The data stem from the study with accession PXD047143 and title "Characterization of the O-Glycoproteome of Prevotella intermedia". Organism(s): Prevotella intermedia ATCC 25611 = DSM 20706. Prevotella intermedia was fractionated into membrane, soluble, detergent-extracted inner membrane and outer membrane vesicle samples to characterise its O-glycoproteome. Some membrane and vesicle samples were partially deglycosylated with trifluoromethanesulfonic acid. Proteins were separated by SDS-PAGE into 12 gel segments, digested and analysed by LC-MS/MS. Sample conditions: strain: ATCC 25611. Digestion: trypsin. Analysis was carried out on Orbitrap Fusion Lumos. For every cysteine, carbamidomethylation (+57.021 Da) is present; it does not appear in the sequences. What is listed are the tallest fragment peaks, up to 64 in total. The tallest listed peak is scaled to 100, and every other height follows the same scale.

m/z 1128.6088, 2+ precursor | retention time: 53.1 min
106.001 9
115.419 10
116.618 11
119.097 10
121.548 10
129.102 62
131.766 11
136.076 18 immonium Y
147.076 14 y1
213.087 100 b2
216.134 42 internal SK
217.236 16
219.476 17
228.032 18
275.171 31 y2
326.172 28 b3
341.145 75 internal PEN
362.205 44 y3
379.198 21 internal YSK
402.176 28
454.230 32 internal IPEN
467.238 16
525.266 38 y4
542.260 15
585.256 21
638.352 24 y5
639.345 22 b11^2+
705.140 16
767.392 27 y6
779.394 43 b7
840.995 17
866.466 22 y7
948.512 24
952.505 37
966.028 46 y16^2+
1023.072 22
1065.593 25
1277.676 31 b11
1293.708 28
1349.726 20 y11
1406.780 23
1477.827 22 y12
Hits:
1. [+26.0157]-ADIPENIKEQLIVELYSKQ (moderate)
Observed mass: 2255.203 Da